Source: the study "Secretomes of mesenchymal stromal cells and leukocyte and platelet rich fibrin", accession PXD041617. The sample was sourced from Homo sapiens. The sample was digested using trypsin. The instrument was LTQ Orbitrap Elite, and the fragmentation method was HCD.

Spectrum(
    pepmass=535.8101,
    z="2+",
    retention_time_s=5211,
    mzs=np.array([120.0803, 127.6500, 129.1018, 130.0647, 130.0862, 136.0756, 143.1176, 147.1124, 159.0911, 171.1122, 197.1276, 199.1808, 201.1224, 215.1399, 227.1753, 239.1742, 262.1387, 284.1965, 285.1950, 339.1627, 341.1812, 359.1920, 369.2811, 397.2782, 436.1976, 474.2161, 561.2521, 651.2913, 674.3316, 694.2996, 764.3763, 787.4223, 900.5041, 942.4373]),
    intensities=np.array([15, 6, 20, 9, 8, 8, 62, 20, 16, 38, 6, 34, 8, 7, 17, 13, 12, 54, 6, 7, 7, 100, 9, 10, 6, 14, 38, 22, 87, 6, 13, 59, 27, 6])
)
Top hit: GLLLLSDPDK
Posterior probability: 99%
Other possibilities: n/a
Modified residues: none
Chemical formula: C48H83N11O16
Error: +3.5 ppm
Bond coverage: 8 of 9
Organism: Homo sapiens
Observed mass: 1069.606 Da
Marked peaks: 147.1124 (y1); 262.1387 (y2); 359.1920 (y3); 474.2161 (y4); 561.2521 (y5); 674.3316 (y6); 787.4223 (y7); 900.5041 (y8); 171.1122 (b2); 284.1965 (b3); 397.2782 (b4); 129.1018 (y1-18); 130.0862 (y1-17); 341.1812 (y3-18); 143.1176 (a2); 199.1808 (internal LL-28); 201.1224 (internal LS); 227.1753 (internal LL)